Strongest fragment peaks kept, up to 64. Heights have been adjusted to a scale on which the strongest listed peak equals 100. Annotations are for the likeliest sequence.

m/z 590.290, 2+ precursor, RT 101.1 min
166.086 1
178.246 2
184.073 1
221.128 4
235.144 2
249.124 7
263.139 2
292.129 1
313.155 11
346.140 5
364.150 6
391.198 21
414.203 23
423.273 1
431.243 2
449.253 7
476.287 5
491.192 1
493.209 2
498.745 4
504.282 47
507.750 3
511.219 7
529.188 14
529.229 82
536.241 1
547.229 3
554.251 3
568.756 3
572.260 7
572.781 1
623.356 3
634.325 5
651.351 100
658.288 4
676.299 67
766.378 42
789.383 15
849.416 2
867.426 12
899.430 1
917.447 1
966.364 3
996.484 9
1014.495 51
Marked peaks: 166.086 -> y(1), 221.128 -> int(TF-CO), 235.144 -> a(2), 249.124 -> int(TF), 263.139 -> b(2), 292.129 -> int(YQ), 313.155 -> y(2), 346.140 -> int(FDT-H2O), 364.150 -> int(FDT), 391.198 -> b(3), 414.203 -> y(3), 476.287 -> a(4), 504.282 -> b(4), 511.219 -> y(4)-H2O, 529.229 -> y(4), 623.356 -> a(5), 634.325 -> b(5)-NH3, 651.351 -> b(5), 658.288 -> y(5)-H2O, 676.299 -> y(5), 766.378 -> b(6), 789.383 -> y(6), 849.416 -> b(7)-H2O, 867.426 -> b(7), 899.430 -> y(7)-H2O, 917.447 -> y(7), 996.484 -> b(8)-H2O, 1014.495 -> b(8)
Putative IDs: {"VYQIFDTFF": "99%"}
Mods: none | Theoretical neutral mass: 1178.5648 Da | Bonds covered: 7 of 8 | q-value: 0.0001 | Protein match: DNA (cytosine-5)-methyltransferase 1 (DNMT1, P26358) | Organism: Homo sapiens | Measured neutral mass: 1178.565 Da | Residues the ladder does not order: V1-Y2

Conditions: Organism of origin: Homo sapiens. Recorded for this sample: material: CD34-enriched hematopoietic progenitor cells from mobilized blood; clinical group: benign (no hematological malignancy); extract: HLA class I peptides (W6/32 immunoaffinity); method: nano-LC-MS/MS, Orbitrap Fusion Lumos, CID, positive. The peptides were measured without protease digestion. Ion dissociation was performed by CID.